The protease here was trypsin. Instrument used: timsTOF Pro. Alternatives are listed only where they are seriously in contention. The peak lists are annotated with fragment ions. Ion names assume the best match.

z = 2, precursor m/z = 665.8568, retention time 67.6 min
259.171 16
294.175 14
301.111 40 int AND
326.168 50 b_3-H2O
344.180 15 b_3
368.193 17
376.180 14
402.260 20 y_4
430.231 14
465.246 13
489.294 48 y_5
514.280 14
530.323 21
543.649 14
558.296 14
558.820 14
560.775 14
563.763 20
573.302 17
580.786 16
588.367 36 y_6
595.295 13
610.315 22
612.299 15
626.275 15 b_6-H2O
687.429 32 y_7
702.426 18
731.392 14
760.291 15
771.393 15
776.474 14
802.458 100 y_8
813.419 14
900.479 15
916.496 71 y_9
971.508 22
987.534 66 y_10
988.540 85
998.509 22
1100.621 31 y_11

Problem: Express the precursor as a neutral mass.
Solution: 1329.699 Da, which is the difference m/z − 1.00728 multiplied by 2.

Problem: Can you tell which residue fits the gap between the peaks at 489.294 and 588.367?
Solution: The spacing comes out at 99.073. That corresponds to valine (V), residue mass 99.068.

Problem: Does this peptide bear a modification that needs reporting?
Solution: The answer is no.

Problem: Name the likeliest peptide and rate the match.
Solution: ETIANDVVSLAAK (99%)

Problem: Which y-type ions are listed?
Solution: y4, y5, y6, y7, y8, y9, y10 and y11.

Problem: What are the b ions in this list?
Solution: b3.

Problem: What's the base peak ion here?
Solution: Ion y_8 is the peak at m/z 802.458: the last 8 residues (DVVSLAAK), charge 1+.

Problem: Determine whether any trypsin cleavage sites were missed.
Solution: Missed sites: 0.